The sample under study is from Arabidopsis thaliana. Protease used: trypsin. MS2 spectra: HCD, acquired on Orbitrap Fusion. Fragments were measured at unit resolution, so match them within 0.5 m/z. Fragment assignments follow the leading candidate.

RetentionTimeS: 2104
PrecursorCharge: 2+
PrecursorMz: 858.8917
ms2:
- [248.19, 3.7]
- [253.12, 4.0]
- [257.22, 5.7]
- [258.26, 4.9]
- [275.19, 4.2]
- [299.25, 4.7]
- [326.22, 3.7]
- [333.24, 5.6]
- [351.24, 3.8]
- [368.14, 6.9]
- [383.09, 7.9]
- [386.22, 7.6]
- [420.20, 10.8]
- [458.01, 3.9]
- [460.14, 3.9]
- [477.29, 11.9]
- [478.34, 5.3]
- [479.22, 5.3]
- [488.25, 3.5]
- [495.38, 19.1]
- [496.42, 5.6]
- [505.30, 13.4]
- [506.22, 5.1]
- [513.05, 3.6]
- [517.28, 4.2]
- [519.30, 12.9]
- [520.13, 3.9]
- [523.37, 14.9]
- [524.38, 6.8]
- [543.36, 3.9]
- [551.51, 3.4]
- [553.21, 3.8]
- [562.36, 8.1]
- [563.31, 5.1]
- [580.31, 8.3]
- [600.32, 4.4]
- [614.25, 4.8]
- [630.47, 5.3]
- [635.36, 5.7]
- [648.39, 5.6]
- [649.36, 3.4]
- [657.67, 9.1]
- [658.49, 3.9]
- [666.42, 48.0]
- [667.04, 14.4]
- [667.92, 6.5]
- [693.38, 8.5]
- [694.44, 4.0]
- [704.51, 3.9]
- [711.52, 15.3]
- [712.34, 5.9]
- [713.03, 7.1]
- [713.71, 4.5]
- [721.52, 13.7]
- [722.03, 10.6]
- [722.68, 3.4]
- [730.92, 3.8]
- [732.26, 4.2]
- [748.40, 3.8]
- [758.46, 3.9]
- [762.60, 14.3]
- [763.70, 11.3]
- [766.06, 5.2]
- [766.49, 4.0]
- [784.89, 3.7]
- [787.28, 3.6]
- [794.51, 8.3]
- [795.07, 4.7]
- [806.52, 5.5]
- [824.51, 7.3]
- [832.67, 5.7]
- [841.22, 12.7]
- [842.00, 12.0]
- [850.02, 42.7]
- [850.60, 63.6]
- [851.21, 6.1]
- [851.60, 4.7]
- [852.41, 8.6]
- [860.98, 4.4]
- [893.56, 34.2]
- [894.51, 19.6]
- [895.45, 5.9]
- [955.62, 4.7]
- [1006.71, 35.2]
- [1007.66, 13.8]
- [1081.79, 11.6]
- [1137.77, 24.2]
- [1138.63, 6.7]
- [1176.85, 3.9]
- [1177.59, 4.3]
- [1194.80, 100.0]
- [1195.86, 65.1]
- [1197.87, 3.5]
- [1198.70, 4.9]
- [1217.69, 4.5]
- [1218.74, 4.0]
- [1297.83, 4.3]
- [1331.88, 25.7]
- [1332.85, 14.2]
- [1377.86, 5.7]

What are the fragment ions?
m/z 762.60: y(7)
m/z 893.56: y(8) +M
m/z 1006.71: y(9) +L
m/z 1137.77: y(10) +M
m/z 1194.80: y(11) +G
m/z 1331.88: y(12) +H
m/z 666.42: y(12)^2
m/z 766.06: y(14)^2 +AQ
m/z 794.51: y(15)^2 +G
m/z 523.37: b(5)
m/z 580.31: b(6) +G
m/z 711.52: b(7) +M
m/z 824.51: b(8) +L
m/z 955.62: b(9) +M
m/z 1198.70: b(11) +NE
m/z 1297.83: b(12) +V
m/z 630.47: y(6)-H2O
m/z 1176.85: y(11)-H2O
m/z 657.67: y(12)-H2O^2
m/z 505.30: b(5)-H2O
m/z 562.36: b(6)-H2O
m/z 806.52: b(8)-H2O
m/z 495.38: a(5)
m/z 721.52: b(14)^2 or y(13)-H2O^2
m/z 850.02: p-H2O^2
m/z 506.22: b(5)-H2O iso1
m/z 524.38: b(5) iso1
m/z 712.34: b(7) iso1
m/z 894.51: y(8) iso1
m/z 1007.66: y(9) iso1
m/z 1138.63: y(10) iso1
m/z 1195.86: y(11) iso1
m/z 1332.85: y(12) iso1

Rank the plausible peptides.
EGAQHGMLMNEVSGTR, 0.99